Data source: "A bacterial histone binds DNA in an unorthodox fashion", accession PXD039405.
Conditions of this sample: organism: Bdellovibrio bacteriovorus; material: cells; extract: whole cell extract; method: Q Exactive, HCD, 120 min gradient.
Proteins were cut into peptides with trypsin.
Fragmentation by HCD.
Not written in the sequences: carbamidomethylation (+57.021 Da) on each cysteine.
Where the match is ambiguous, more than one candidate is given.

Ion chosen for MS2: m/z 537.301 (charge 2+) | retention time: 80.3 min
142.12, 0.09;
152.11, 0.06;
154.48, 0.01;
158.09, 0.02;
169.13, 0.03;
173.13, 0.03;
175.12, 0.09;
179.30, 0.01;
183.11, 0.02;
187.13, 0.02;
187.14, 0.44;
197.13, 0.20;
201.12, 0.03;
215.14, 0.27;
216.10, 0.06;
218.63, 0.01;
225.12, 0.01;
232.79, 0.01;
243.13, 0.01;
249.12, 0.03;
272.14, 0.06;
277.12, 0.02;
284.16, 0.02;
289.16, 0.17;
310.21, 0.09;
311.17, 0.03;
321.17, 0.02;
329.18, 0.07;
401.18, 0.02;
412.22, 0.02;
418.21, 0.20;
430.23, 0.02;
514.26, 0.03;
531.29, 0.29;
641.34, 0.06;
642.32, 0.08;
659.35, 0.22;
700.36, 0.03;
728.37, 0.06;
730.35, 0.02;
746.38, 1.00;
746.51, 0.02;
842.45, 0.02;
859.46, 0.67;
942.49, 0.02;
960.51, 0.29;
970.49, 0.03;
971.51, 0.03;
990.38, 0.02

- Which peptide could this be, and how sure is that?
    LTLSQIENR (0.99)

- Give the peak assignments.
  175.12: y1 +R, 289.16: y2 +N, 418.21: y3 +E, 531.29: y4 +I, 659.35: y5 +Q, 746.38: y6 +S, 859.46: y7 +L, 430.23: y7^2, 960.51: y8 +T, 215.14: b2 +LT, 158.09: y1-17, 272.14: y2-17, 401.18: y3-17, 514.26: y4-17, 641.34: y5-18, 642.32: y5-17, 321.17: y5-18^2, 728.37: y6-18, 942.49: y8-18, 197.13: b2-18, 310.21: b3-18, 187.14: a2, 173.13: internal-LS-28, 183.11: internal-LS-18, 201.12: internal-LS, 216.10: internal-SQ, 225.12: internal-IE-18, 243.13: internal-IE, 311.17: internal-LSQ-18, 329.18: internal-LSQ

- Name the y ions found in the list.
  y1, y2, y3, y4, y5, y6, y7 and y8.